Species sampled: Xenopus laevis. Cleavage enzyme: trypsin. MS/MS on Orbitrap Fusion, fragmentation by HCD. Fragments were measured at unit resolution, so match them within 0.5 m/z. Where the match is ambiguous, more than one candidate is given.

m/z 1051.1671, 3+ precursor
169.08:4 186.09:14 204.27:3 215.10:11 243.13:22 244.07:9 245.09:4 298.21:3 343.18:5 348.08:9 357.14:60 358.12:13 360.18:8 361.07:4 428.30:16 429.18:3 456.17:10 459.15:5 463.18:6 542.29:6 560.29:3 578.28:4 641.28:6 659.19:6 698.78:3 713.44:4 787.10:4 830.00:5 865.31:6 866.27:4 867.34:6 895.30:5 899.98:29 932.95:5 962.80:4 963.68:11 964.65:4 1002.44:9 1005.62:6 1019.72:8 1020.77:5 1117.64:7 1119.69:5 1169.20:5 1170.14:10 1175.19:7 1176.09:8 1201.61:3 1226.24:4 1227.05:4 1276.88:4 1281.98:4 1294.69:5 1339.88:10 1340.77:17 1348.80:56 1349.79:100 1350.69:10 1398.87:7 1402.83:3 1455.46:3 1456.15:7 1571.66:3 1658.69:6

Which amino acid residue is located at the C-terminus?
The residue is lysine (K).

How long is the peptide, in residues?
The peptide is 30 residues long.

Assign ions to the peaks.
m/z 348.08: y4
m/z 463.18: y5 +D
m/z 578.28: y6 +D
m/z 865.31: y9 +GMV
m/z 1002.44: y10 +H
m/z 1201.61: y12 +AQ
m/z 1571.66: y16
m/z 1658.69: y17 +S
m/z 830.00: y17++
m/z 962.80: y19++ +HE
m/z 1019.72: y20++ +L
m/z 1119.69: y22++ +TV
m/z 1169.20: y23++ +V
m/z 1348.80: y26++ +PFD
m/z 243.13: b2 +IE
m/z 357.14: b3 +N
m/z 456.17: b4 +V
m/z 1402.83: b26++
m/z 186.09: y2-H2O
m/z 560.29: y6-H2O
m/z 659.19: y7-H2O
m/z 1339.88: y26-H2O++
m/z 215.10: a2
m/z 428.30: a4
m/z 358.12: b3 M+1
m/z 866.27: y9 M+1

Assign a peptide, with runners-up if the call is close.
IENVPFDVTVLHESPAMAAQHGMVDDGSGK
Estimated probability: 0.99

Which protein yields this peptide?
Gelsolin (gsn, P14885), residues 53 to 82 (not unique: other genes encoding it, 1).

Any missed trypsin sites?
No.